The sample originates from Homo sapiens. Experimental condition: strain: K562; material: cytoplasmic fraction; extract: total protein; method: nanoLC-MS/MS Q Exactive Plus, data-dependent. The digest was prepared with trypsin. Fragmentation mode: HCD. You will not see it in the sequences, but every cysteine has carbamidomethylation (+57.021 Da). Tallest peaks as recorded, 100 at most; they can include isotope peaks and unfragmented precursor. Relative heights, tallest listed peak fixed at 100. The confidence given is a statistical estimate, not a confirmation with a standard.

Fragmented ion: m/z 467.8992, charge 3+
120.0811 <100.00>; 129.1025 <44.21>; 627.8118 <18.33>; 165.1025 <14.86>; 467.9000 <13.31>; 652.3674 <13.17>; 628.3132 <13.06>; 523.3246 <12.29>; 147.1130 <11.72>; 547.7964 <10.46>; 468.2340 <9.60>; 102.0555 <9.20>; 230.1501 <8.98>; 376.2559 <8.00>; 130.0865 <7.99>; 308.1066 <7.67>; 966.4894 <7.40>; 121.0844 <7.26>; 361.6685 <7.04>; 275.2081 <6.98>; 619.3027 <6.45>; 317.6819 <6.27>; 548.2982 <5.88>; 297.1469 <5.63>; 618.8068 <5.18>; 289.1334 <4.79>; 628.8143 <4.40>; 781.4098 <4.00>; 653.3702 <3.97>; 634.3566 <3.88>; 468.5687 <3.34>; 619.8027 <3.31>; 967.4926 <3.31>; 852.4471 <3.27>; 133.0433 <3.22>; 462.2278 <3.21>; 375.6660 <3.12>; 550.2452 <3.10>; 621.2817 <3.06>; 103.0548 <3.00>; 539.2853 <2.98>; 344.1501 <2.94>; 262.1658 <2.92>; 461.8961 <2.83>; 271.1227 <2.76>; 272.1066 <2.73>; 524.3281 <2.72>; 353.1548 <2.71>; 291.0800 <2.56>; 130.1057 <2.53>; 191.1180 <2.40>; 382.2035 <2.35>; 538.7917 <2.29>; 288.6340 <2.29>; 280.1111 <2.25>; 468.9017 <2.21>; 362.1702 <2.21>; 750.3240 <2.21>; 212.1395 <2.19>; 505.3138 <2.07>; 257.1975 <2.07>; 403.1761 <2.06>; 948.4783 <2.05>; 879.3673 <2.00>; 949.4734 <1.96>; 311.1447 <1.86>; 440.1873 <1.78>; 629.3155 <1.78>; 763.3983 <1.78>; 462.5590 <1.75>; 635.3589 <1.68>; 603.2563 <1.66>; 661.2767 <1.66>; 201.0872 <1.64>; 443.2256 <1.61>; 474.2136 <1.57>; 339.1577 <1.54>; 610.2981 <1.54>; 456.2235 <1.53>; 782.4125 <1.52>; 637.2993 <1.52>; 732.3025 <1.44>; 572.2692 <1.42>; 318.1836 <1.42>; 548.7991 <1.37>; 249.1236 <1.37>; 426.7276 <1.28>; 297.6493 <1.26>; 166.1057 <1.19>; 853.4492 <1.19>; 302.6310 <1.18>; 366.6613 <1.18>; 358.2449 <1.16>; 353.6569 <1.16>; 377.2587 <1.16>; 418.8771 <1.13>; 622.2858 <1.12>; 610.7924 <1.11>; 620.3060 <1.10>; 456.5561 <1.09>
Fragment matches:
147.1130: y1
275.2081: y2
376.2559: y3
523.3246: y4
262.1658: y4++
652.3674: y5
781.4098: y6
852.4471: y7
426.7276: y7++
966.4894: y8
547.7964: y9++
627.8118: y10++
418.8771: y10+++
308.1066: b2
550.2452: b4
621.2817: b5
311.1447: b5++
750.3240: b6
375.6660: b6++
879.3673: b7
440.1873: b7++
129.1025: y1-H2O
130.0865: y1-NH3
257.1975: y2-H2O
358.2449: y3-H2O
505.3138: y4-H2O
634.3566: y5-H2O
317.6819: y5-H2O++
763.3983: y6-H2O
382.2035: y6-H2O++
948.4783: y8-H2O
538.7917: y9-H2O++
539.2853: y9-NH3++
618.8068: y10-H2O++
619.3027: y10-NH3++
302.6310: b5-NH3++
366.6613: b6-H2O++
280.1111: a2
461.8961: precursor-H2O+++
462.2278: precursor-NH3+++
467.9000: precursor+++
201.0872: internal AE
212.1395: internal TK-H2O
230.1501: internal TK
249.1236: internal FT
289.1334: internal CK
403.1761: internal CKN
443.2256: internal KNAE
474.2136: internal CKNA
102.0555: Imm-E
120.0811: Imm-F
133.0433: Imm-C(cam)
121.0844: Imm-F isotope
130.1057: y1-H2O isotope
318.1836: y5-H2O++ isotope
377.2587: y3 isotope
462.5590: precursor-NH3+++ isotope
468.2340: precursor+++ isotope
468.5687: precursor+++ 2nd isotope
468.9017: precursor+++ 3rd isotope
524.3281: y4 isotope
548.2982: y9++ isotope
548.7991: y9++ 2nd isotope
619.8027: y10-NH3++ isotope
620.3060: y10-NH3++ 2nd isotope
622.2858: b5 isotope
628.3132: y10++ isotope
628.8143: y10++ 2nd isotope
629.3155: y10++ 3rd isotope
635.3589: y5-H2O isotope
653.3702: y5 isotope
782.4125: y6 isotope
853.4492: y7 isotope
949.4734: y8-H2O isotope
967.4926: y8 isotope
Candidate peptides:
  FCKNAEEFTKK (confidence 0.99)
Modifications: only the fixed ones
Formula: C62H96N16O19S
Theoretical neutral mass: 1400.6758 Da
Precursor mass error: -0.0 ppm
Intensity explained: 87%
Backbone bonds with an ion: 10 of 10
Order taken from the database: none